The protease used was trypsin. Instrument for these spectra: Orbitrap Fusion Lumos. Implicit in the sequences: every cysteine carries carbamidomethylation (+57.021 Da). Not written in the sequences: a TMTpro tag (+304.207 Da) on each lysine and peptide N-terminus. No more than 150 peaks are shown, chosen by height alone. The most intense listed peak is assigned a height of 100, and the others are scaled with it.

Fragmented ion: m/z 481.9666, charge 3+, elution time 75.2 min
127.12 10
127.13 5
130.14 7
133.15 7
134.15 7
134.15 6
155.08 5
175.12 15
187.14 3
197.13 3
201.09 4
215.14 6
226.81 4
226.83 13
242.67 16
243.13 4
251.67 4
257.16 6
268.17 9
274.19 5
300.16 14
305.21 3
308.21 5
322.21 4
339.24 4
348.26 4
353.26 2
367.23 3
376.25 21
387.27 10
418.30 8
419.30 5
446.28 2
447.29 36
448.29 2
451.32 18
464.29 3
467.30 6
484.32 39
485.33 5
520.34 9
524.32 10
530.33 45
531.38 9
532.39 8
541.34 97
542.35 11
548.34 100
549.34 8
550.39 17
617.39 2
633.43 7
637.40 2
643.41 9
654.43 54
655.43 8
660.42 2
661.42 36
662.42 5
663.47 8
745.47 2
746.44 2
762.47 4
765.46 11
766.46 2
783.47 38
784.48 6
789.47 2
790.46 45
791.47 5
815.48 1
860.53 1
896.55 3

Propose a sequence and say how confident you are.
AATIELGPLVR - 0.99

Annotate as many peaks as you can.
127.12 = reporter ion, 127.13 = reporter ion, 130.14 = reporter ion, 133.15 = reporter ion, 134.15 = reporter ion, 134.15 = reporter ion, 155.08 = int. GP, 175.12 = y1, 187.14 = int. TI-CO, 197.13 = int. TI-H2O, 215.14 = int. TI, 242.67 = y4++, 243.13 = int. IE, 257.16 = y2-NH3, 268.17 = int. LGP, 274.19 = y2, 300.16 = int. ELG, 305.21 = whole tag, 348.26 = a1, 367.23 = int. GPLV, 376.25 = b1, 387.27 = y3, 447.29 = b2, 448.29 = b2 iso1, 467.30 = y4-NH3, 484.32 = y4, 485.33 = y4 iso1, 520.34 = a3, 524.32 = y5-NH3, 530.33 = b3-H2O, 541.34 = y5, 542.35 = y5 iso1, 548.34 = b3, 549.34 = b3 iso1, 633.43 = a4, 637.40 = y6-NH3, 643.41 = b4-H2O, 654.43 = y6, 655.43 = y6 iso1, 661.42 = b4, 662.42 = b4 iso1, 762.47 = a5, 765.46 = y7-H2O, 783.47 = y7, 784.48 = y7 iso1, 790.46 = b5, 791.47 = b5 iso1, 896.55 = y8

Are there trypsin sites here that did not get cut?
None were missed.

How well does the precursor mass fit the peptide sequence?
theoretical_mz=481.9667; error=-0.1 ppm.

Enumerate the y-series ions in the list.
y1, y2, y3, y4, y5, y6, y7 and y8.

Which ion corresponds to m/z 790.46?
That's b5 at m/z 790.46, in other words the first 5 residues (AATIE), charge 1+.